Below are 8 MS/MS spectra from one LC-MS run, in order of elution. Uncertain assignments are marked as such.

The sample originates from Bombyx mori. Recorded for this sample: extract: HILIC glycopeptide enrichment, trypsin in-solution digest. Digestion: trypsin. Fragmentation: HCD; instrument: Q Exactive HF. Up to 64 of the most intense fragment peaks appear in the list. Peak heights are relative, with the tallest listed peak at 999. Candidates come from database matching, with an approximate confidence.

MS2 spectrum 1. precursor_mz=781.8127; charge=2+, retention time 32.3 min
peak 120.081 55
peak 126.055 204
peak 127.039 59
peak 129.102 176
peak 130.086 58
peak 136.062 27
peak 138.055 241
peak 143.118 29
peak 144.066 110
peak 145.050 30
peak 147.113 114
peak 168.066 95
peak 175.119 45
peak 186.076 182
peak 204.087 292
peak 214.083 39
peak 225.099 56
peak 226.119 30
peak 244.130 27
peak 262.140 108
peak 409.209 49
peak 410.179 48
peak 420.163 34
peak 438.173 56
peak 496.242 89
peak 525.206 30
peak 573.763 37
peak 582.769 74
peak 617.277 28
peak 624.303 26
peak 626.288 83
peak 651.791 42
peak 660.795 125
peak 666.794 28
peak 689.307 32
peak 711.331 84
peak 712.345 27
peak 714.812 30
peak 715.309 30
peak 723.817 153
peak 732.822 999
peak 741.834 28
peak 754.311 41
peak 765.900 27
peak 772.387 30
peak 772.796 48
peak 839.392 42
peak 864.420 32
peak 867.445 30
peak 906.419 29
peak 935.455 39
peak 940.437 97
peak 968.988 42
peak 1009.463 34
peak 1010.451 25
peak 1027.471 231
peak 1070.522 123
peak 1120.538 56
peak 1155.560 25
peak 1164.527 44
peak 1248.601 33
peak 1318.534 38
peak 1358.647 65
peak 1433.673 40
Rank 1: SGS[Phospho]SHSTQSQSFDK
How sure: 0.55
Lower-ranked matches: SGSS[Phospho]HSTQSQSFDK (0.45)
Localization is not certain.
Ion assignments for the leading candidate:
peak 120.081 55 immonium F
peak 126.055 204 ?
peak 127.039 59 ?
peak 129.102 176 y1-H2O
peak 130.086 58 y1-NH3
peak 136.062 27 ?
peak 138.055 241 ?
peak 143.118 29 ?
peak 144.066 110 ?
peak 145.050 30 ?
peak 147.113 114 y1
peak 168.066 95 ?
peak 175.119 45 ?
peak 186.076 182 ?
peak 204.087 292 ?
peak 214.083 39 b3-H3PO4
peak 225.099 56 int SH
peak 226.119 30 ?
peak 244.130 27 y2-H2O
peak 262.140 108 y2
peak 409.209 49 y3
peak 410.179 48 ?
peak 420.163 34 ?
peak 438.173 56 b5-H3PO4
peak 496.242 89 y4
peak 525.206 30 b6-H3PO4
peak 573.763 37 y10-H2O++
peak 582.769 74 y10++
peak 617.277 28 y11-H2O++
peak 624.303 26 y5
peak 626.288 83 y11++
peak 651.791 42 ?
peak 660.795 125 y12-H3PO4++
peak 666.794 28 ?
peak 689.307 32 y13-H3PO4++
peak 711.331 84 y6
peak 712.345 27 ?
peak 714.812 30 ?
peak 715.309 30 ?
peak 723.817 153 ?
peak 732.822 999 p-H3PO4++
peak 741.834 28 ?
peak 754.311 41 b8-H3PO4
peak 765.900 27 ?
peak 772.387 30 ?
peak 772.796 48 ?
peak 839.392 42 y7
peak 864.420 32 ?
peak 867.445 30 ?
peak 906.419 29 ?
peak 935.455 39 ?
peak 940.437 97 y8
peak 968.988 42 ?
peak 1009.463 34 y9-H2O
peak 1010.451 25 y9-NH3
peak 1027.471 231 y9
peak 1070.522 123 ?
peak 1120.538 56 ?
peak 1155.560 25 ?
peak 1164.527 44 y10
peak 1248.601 33 ?
peak 1318.534 38 b13-H3PO4
peak 1358.647 65 ?
peak 1433.673 40 ?

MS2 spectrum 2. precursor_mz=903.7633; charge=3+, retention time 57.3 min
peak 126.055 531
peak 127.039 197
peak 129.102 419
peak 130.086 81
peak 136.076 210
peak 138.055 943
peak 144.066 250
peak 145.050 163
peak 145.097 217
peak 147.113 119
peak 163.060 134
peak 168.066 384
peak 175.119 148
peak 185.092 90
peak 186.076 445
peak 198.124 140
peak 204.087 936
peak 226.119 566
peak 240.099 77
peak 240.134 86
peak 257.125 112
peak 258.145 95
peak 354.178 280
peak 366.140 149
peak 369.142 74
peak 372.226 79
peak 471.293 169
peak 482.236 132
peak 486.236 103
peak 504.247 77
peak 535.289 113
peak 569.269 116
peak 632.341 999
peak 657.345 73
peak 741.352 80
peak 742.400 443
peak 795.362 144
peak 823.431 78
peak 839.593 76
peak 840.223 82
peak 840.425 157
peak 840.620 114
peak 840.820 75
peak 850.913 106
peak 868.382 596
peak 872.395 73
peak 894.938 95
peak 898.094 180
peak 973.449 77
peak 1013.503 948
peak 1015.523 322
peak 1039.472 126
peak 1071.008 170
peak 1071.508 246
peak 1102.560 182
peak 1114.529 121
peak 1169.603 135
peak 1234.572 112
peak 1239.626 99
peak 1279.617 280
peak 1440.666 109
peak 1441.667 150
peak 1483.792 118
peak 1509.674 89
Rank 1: PQQQSPVYDNNAQHSPSAQPPYQK
How sure: 0.90
Formula: C117H173N35O40
Ion assignments:
peak 126.055 531 ?
peak 127.039 197 ?
peak 129.102 419 y1-H2O
peak 130.086 81 y1-NH3
peak 136.076 210 immonium Y
peak 138.055 943 ?
peak 144.066 250 ?
peak 145.050 163 ?
peak 145.097 217 ?
peak 147.113 119 y1
peak 163.060 134 ?
peak 168.066 384 ?
peak 175.119 148 ?
peak 185.092 90 ?
peak 186.076 445 ?
peak 198.124 140 a2
peak 204.087 936 ?
peak 226.119 566 b2
peak 240.099 77 ?
peak 240.134 86 ?
peak 257.125 112 ?
peak 258.145 95 y2-NH3
peak 354.178 280 b3
peak 366.140 149 ?
peak 369.142 74 ?
peak 372.226 79 ?
peak 471.293 169 ?
peak 482.236 132 b4
peak 486.236 103 int QPPY
peak 504.247 77 ?
peak 535.289 113 y4
peak 569.269 116 b5
peak 632.341 999 y5
peak 657.345 73 ?
peak 741.352 80 ?
peak 742.400 443 ?
peak 795.362 144 b14-H2O++
peak 823.431 78 ?
peak 839.593 76 ?
peak 840.223 82 ?
peak 840.425 157 ?
peak 840.620 114 ?
peak 840.820 75 ?
peak 850.913 106 ?
peak 868.382 596 ?
peak 872.395 73 ?
peak 894.938 95 ?
peak 898.094 180 p-NH3+++
peak 973.449 77 ?
peak 1013.503 948 ?
peak 1015.523 322 y9
peak 1039.472 126 b19++
peak 1071.008 170 y19++
peak 1071.508 246 y19++ 13C
peak 1102.560 182 y10
peak 1114.529 121 y20++
peak 1169.603 135 ?
peak 1234.572 112 ?
peak 1239.626 99 y11
peak 1279.617 280 ?
peak 1440.666 109 ?
peak 1441.667 150 ?
peak 1483.792 118 ?
peak 1509.674 89 ?

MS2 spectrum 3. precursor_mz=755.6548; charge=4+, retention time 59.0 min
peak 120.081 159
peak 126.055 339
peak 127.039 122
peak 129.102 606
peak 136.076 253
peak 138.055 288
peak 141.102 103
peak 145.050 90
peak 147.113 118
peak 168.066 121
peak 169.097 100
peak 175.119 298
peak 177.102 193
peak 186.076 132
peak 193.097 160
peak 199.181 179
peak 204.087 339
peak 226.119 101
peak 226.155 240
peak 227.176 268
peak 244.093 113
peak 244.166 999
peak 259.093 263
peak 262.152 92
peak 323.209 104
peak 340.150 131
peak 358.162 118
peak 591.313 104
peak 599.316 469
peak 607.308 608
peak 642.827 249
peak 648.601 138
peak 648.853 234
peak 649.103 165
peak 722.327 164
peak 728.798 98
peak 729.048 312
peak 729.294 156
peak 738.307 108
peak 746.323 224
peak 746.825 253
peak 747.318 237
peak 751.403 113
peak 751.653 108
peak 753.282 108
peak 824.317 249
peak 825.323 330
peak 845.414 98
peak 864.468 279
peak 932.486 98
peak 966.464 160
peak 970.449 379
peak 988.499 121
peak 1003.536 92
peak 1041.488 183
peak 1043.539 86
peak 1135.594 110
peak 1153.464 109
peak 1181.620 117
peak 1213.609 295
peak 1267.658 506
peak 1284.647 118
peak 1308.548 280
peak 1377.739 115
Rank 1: EEVAPPKPEPASQPK[Carbamidomethyl]PVPVEEKPEPTR
How sure: 0.15
Lower-ranked matches: EEVAPPKPE[Carbamidomethyl]PASQPKPVPVEEKPEPTR (0.15); anything else (0.70)
Localization is not certain.
Ion assignments for the leading candidate:
peak 120.081 159 ?
peak 126.055 339 ?
peak 127.039 122 ?
peak 129.102 606 ?
peak 136.076 253 ?
peak 138.055 288 ?
peak 141.102 103 ?
peak 145.050 90 ?
peak 147.113 118 ?
peak 168.066 121 ?
peak 169.097 100 ?
peak 175.119 298 y1
peak 177.102 193 ?
peak 186.076 132 ?
peak 193.097 160 ?
peak 199.181 179 ?
peak 204.087 339 ?
peak 226.119 101 ?
peak 226.155 240 ?
peak 227.176 268 ?
peak 244.093 113 ?
peak 244.166 999 ?
peak 259.093 263 b2
peak 262.152 92 ?
peak 323.209 104 ?
peak 340.150 131 b3-H2O
peak 358.162 118 b3
peak 591.313 104 y10++
peak 599.316 469 y5
peak 607.308 608 ?
peak 642.827 249 ?
peak 648.601 138 ?
peak 648.853 234 ?
peak 649.103 165 ?
peak 722.327 164 ?
peak 728.798 98 ?
peak 729.048 312 ?
peak 729.294 156 ?
peak 738.307 108 ?
peak 746.323 224 ?
peak 746.825 253 ?
peak 747.318 237 ?
peak 751.403 113 b7
peak 751.653 108 ?
peak 753.282 108 ?
peak 824.317 249 ?
peak 825.323 330 ?
peak 845.414 98 ?
peak 864.468 279 y23+++
peak 932.486 98 ?
peak 966.464 160 ?
peak 970.449 379 ?
peak 988.499 121 ?
peak 1003.536 92 ?
peak 1041.488 183 ?
peak 1043.539 86 ?
peak 1135.594 110 ?
peak 1153.464 109 ?
peak 1181.620 117 y10
peak 1213.609 295 ?
peak 1267.658 506 ?
peak 1284.647 118 ?
peak 1308.548 280 ?
peak 1377.739 115 y12

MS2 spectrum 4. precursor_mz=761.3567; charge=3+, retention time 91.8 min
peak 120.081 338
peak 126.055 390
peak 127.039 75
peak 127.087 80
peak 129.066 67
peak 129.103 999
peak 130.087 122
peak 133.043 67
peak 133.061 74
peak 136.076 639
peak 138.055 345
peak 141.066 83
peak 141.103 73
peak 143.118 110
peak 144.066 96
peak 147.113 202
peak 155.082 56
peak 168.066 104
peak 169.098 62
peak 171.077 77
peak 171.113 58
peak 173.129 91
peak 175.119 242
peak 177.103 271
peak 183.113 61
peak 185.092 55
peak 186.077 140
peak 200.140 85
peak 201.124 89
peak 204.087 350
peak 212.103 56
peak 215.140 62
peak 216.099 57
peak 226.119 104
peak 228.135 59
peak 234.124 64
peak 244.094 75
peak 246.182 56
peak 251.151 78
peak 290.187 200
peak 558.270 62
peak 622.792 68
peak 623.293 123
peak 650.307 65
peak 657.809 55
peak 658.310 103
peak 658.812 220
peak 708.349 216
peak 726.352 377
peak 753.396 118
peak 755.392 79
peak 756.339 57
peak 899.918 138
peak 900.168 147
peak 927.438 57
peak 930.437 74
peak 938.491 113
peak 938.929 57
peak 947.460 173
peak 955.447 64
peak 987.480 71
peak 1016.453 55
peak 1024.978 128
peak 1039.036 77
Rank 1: IHGDYTSFSYGVSDPHTGDVK
How sure: 0.85
Lower-ranked matches: anything else (0.15)
Formula: C101H144N26O35
From protein: Putative cuticle protein (BmorCPR63, C0H6Q5)
Ion assignments:
peak 120.081 338 immonium F
peak 126.055 390 ?
peak 127.039 75 ?
peak 127.087 80 ?
peak 129.066 67 ?
peak 129.103 999 y1-H2O
peak 130.087 122 y1-NH3
peak 133.043 67 ?
peak 133.061 74 ?
peak 136.076 639 immonium Y
peak 138.055 345 ?
peak 141.066 83 ?
peak 141.103 73 ?
peak 143.118 110 ?
peak 144.066 96 ?
peak 147.113 202 y1
peak 155.082 56 ?
peak 168.066 104 ?
peak 169.098 62 ?
peak 171.077 77 ?
peak 171.113 58 ?
peak 173.129 91 ?
peak 175.119 242 ?
peak 177.103 271 ?
peak 183.113 61 ?
peak 185.092 55 ?
peak 186.077 140 ?
peak 200.140 85 ?
peak 201.124 89 ?
peak 204.087 350 ?
peak 212.103 56 b4++
peak 215.140 62 ?
peak 216.099 57 ?
peak 226.119 104 ?
peak 228.135 59 ?
peak 234.124 64 ?
peak 244.094 75 ?
peak 246.182 56 y2
peak 251.151 78 b2
peak 290.187 200 ?
peak 558.270 62 ?
peak 622.792 68 ?
peak 623.293 123 ?
peak 650.307 65 ?
peak 657.809 55 ?
peak 658.310 103 ?
peak 658.812 220 ?
peak 708.349 216 ?
peak 726.352 377 ?
peak 753.396 118 y7
peak 755.392 79 ?
peak 756.339 57 b7-H2O
peak 899.918 138 ?
peak 900.168 147 ?
peak 927.438 57 ?
peak 930.437 74 y17++
peak 938.491 113 ?
peak 938.929 57 ?
peak 947.460 173 ?
peak 955.447 64 y9
peak 987.480 71 ?
peak 1016.453 55 y19++
peak 1024.978 128 ?
peak 1039.036 77 ?

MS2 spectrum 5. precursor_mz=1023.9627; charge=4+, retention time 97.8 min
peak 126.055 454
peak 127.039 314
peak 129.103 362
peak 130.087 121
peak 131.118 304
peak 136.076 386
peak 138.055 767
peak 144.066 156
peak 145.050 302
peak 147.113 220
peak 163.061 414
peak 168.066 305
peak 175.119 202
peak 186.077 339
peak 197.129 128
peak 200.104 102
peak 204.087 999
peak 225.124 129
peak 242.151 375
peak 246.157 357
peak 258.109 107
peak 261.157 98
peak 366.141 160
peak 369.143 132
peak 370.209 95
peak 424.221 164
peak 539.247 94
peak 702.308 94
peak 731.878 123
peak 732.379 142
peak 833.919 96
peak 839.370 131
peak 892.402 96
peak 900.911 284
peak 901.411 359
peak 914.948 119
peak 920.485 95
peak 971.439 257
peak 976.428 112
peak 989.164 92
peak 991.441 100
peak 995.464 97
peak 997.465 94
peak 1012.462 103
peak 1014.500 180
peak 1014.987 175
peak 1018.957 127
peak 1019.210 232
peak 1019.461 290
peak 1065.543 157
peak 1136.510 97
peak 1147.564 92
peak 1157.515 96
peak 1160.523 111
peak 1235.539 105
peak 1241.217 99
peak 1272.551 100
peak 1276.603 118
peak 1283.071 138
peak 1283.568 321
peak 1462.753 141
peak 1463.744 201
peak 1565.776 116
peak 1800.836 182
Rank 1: LQQEN[Deamidated]AQQATEHFPHAQSEDPFSLDHQHHYDYNK isolated at M+2
How sure: 0.45
Lower-ranked matches: LQQENAQ[Deamidated]QATEHFPHAQSEDPFSLDHQHHYDYNK isolated at M+2 (0.15); LQQENAQQATEHFPHAQSEDPFSLDHQHHYDYNK isolated at M+3 (0.15); LQQENAQQ[Deamidated]ATEHFPHAQSEDPFSLDHQHHYDYNK isolated at M+2 (0.10); anything else (0.15)
A deamidated peptide is hard to tell from a heavier isotope of the unmodified one.
Ion assignments for the leading candidate:
peak 126.055 454 ?
peak 127.039 314 ?
peak 129.103 362 y1-H2O
peak 130.087 121 y1-NH3
peak 131.118 304 ?
peak 136.076 386 immonium Y
peak 138.055 767 ?
peak 144.066 156 ?
peak 145.050 302 ?
peak 147.113 220 y1
peak 163.061 414 ?
peak 168.066 305 ?
peak 175.119 202 ?
peak 186.077 339 ?
peak 197.129 128 ?
peak 200.104 102 ?
peak 204.087 999 ?
peak 225.124 129 b2-NH3
peak 242.151 375 b2
peak 246.157 357 ?
peak 258.109 107 ?
peak 261.157 98 y2
peak 366.141 160 ?
peak 369.143 132 ?
peak 370.209 95 b3
peak 424.221 164 y3
peak 539.247 94 y4
peak 702.308 94 y5
peak 731.878 123 ?
peak 732.379 142 ?
peak 833.919 96 ?
peak 839.370 131 y6
peak 892.402 96 y14-NH3++
peak 900.911 284 y14++
peak 901.411 359 y14++ 13C
peak 914.948 119 ?
peak 920.485 95 ?
peak 971.439 257 b17-H2O++
peak 976.428 112 y7
peak 989.164 92 ?
peak 991.441 100 ?
peak 995.464 97 ?
peak 997.465 94 ?
peak 1012.462 103 b9
peak 1014.500 180 ?
peak 1014.987 175 ?
peak 1018.957 127 p-H2O++++
peak 1019.210 232 p-NH3++++
peak 1019.461 290 p-NH3++++ 13C
peak 1065.543 157 ?
peak 1136.510 97 ?
peak 1147.564 92 ?
peak 1157.515 96 ?
peak 1160.523 111 ?
peak 1235.539 105 ?
peak 1241.217 99 y31+++
peak 1272.551 100 ?
peak 1276.603 118 ?
peak 1283.071 138 y21++
peak 1283.568 321 y21++ 13C
peak 1462.753 141 ?
peak 1463.744 201 ?
peak 1565.776 116 ?
peak 1800.836 182 ?

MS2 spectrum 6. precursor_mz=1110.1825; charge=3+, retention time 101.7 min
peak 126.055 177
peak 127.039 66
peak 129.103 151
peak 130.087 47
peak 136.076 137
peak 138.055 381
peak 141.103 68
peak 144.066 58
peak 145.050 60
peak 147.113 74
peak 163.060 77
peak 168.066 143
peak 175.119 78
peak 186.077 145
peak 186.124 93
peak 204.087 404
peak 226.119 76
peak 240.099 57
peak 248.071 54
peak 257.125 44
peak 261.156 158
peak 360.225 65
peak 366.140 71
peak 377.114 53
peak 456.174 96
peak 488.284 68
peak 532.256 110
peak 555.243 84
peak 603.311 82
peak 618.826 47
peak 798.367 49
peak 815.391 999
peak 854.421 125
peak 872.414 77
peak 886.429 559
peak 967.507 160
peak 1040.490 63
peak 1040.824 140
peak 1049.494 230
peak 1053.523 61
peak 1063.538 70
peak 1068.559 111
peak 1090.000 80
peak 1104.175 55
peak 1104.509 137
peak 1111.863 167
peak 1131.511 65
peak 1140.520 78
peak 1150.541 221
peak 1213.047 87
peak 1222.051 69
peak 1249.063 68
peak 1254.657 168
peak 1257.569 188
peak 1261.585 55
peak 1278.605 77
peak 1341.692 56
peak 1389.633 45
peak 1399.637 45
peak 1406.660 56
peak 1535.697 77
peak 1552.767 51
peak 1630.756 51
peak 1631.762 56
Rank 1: [Carbamidomethyl]-KVC[Carbamidomethyl]SPPQITSVSC[Carbamidomethyl]EYEQQTYAPDDQVNK
How sure: 0.45
Lower-ranked matches: K[Carbamidomethyl]VC[Carbamidomethyl]SPPQITSVSC[Carbamidomethyl]EYEQQTYAPDDQVNK (0.20); anything else (0.35)
Localization is not certain.
Ion assignments for the leading candidate:
peak 126.055 177 ?
peak 127.039 66 ?
peak 129.103 151 y1-H2O
peak 130.087 47 y1-NH3
peak 136.076 137 immonium Y
peak 138.055 381 ?
peak 141.103 68 ?
peak 144.066 58 ?
peak 145.050 60 ?
peak 147.113 74 y1
peak 163.060 77 ?
peak 168.066 143 ?
peak 175.119 78 ?
peak 186.077 145 ?
peak 186.124 93 b1
peak 204.087 404 ?
peak 226.119 76 int PQ
peak 240.099 57 ?
peak 248.071 54 int C[Carbamidomethyl]S
peak 257.125 44 int QQ
peak 261.156 158 y2
peak 360.225 65 y3
peak 366.140 71 ?
peak 377.114 53 int SC[Carbamidomethyl]E
peak 456.174 96 int PDDQ
peak 488.284 68 y4
peak 532.256 110 b4
peak 555.243 84 int PDDQV
peak 603.311 82 y5
peak 618.826 47 b11-H2O++
peak 798.367 49 y7-NH3
peak 815.391 999 y7
peak 854.421 125 b7
peak 872.414 77 ?
peak 886.429 559 y8
peak 967.507 160 b8
peak 1040.490 63 ?
peak 1040.824 140 ?
peak 1049.494 230 y9
peak 1053.523 61 ?
peak 1063.538 70 ?
peak 1068.559 111 b9
peak 1090.000 80 b18++
peak 1104.175 55 p-H2O+++
peak 1104.509 137 p-NH3+++
peak 1111.863 167 ?
peak 1131.511 65 b19-H2O++
peak 1140.520 78 b19++
peak 1150.541 221 y10
peak 1213.047 87 b20-H2O++
peak 1222.051 69 b20++
peak 1249.063 68 b21-NH3++
peak 1254.657 168 b11
peak 1257.569 188 b21++
peak 1261.585 55 ?
peak 1278.605 77 y11
peak 1341.692 56 b12
peak 1389.633 45 y12-NH3
peak 1399.637 45 ?
peak 1406.660 56 y12
peak 1535.697 77 y13
peak 1552.767 51 ?
peak 1630.756 51 b14
peak 1631.762 56 b14 13C

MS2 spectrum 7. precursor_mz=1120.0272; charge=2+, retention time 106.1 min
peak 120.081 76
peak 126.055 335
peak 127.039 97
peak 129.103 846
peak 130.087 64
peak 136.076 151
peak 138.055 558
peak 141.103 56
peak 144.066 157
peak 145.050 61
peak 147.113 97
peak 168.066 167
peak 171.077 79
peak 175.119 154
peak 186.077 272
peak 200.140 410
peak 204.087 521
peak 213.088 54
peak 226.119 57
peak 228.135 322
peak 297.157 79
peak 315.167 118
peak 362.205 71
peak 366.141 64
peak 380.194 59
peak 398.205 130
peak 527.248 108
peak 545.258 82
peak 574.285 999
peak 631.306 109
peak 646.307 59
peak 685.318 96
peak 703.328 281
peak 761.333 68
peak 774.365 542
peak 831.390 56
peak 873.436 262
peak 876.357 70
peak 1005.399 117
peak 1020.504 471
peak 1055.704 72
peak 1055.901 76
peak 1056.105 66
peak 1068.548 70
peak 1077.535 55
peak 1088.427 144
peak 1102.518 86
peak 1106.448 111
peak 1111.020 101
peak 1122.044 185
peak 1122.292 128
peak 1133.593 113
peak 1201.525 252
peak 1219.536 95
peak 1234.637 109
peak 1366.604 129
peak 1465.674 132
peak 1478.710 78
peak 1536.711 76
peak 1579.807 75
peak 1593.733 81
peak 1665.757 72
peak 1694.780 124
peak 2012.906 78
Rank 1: [Carbamidomethyl]-VASTETDDETIFVAEPDNTK
How sure: 0.55
Lower-ranked matches: anything else (0.45)
Ion assignments:
peak 120.081 76 immonium F
peak 126.055 335 ?
peak 127.039 97 ?
peak 129.103 846 a1
peak 130.087 64 y1-NH3
peak 136.076 151 ?
peak 138.055 558 ?
peak 141.103 56 ?
peak 144.066 157 ?
peak 145.050 61 ?
peak 147.113 97 y1
peak 168.066 167 ?
peak 171.077 79 ?
peak 175.119 154 ?
peak 186.077 272 ?
peak 200.140 410 a2
peak 204.087 521 ?
peak 213.088 54 int PD
peak 226.119 57 ?
peak 228.135 322 b2
peak 297.157 79 b3-H2O
peak 315.167 118 b3
peak 362.205 71 y3
peak 366.141 64 ?
peak 380.194 59 ?
peak 398.205 130 b4-H2O
peak 527.248 108 b5-H2O
peak 545.258 82 b5
peak 574.285 999 y5
peak 631.306 109 ?
peak 646.307 59 b6
peak 685.318 96 y6-H2O
peak 703.328 281 y6
peak 761.333 68 b7
peak 774.365 542 y7
peak 831.390 56 ?
peak 873.436 262 y8
peak 876.357 70 b8
peak 1005.399 117 b9
peak 1020.504 471 y9
peak 1055.704 72 ?
peak 1055.901 76 ?
peak 1056.105 66 ?
peak 1068.548 70 ?
peak 1077.535 55 ?
peak 1088.427 144 ?
peak 1102.518 86 ?
peak 1106.448 111 b10
peak 1111.020 101 p-H2O++
peak 1122.044 185 ?
peak 1122.292 128 ?
peak 1133.593 113 y10
peak 1201.525 252 b11-H2O
peak 1219.536 95 b11
peak 1234.637 109 y11
peak 1366.604 129 b12
peak 1465.674 132 b13
peak 1478.710 78 y13
peak 1536.711 76 b14
peak 1579.807 75 ?
peak 1593.733 81 y14
peak 1665.757 72 b15
peak 1694.780 124 y15
peak 2012.906 78 ?

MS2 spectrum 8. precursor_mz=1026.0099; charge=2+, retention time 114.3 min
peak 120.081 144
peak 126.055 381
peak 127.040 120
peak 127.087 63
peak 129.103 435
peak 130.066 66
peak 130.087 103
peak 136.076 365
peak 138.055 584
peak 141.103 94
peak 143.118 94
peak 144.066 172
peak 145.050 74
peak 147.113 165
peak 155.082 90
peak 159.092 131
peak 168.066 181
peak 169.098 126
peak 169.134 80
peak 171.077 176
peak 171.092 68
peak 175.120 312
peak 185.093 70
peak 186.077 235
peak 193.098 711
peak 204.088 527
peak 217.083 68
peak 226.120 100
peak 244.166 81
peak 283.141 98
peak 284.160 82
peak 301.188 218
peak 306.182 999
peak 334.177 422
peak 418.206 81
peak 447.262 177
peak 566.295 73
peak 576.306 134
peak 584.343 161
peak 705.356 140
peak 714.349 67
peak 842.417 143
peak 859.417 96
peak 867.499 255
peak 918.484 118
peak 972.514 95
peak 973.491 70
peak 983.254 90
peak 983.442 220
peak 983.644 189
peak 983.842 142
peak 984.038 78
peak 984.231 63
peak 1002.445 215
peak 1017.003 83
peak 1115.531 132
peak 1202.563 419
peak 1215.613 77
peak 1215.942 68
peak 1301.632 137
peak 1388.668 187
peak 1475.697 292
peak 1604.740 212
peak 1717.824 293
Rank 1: [Carbamidomethyl]-YILESSVSLC[Carbamidomethyl]HSSLGADR
How sure: 0.65
Lower-ranked matches: anything else (0.35)
Ion assignments:
peak 120.081 144 ?
peak 126.055 381 ?
peak 127.040 120 ?
peak 127.087 63 ?
peak 129.103 435 ?
peak 130.066 66 ?
peak 130.087 103 ?
peak 136.076 365 immonium Y
peak 138.055 584 ?
peak 141.103 94 ?
peak 143.118 94 ?
peak 144.066 172 ?
peak 145.050 74 ?
peak 147.113 165 ?
peak 155.082 90 ?
peak 159.092 131 ?
peak 168.066 181 ?
peak 169.098 126 ?
peak 169.134 80 ?
peak 171.077 176 ?
peak 171.092 68 ?
peak 175.120 312 y1
peak 185.093 70 ?
peak 186.077 235 ?
peak 193.098 711 a1
peak 204.088 527 ?
peak 217.083 68 int ES
peak 226.120 100 ?
peak 244.166 81 ?
peak 283.141 98 ?
peak 284.160 82 ?
peak 301.188 218 ?
peak 306.182 999 a2
peak 334.177 422 b2
peak 418.206 81 y4
peak 447.262 177 b3
peak 566.295 73 ?
peak 576.306 134 b4
peak 584.343 161 ?
peak 705.356 140 y7
peak 714.349 67 ?
peak 842.417 143 y8
peak 859.417 96 y16++
peak 867.499 255 ?
peak 918.484 118 ?
peak 972.514 95 ?
peak 973.491 70 ?
peak 983.254 90 ?
peak 983.442 220 ?
peak 983.644 189 ?
peak 983.842 142 ?
peak 984.038 78 ?
peak 984.231 63 ?
peak 1002.445 215 y9
peak 1017.003 83 p-H2O++
peak 1115.531 132 y10
peak 1202.563 419 y11
peak 1215.613 77 ?
peak 1215.942 68 ?
peak 1301.632 137 y12
peak 1388.668 187 y13
peak 1475.697 292 y14
peak 1604.740 212 y15
peak 1717.824 293 y16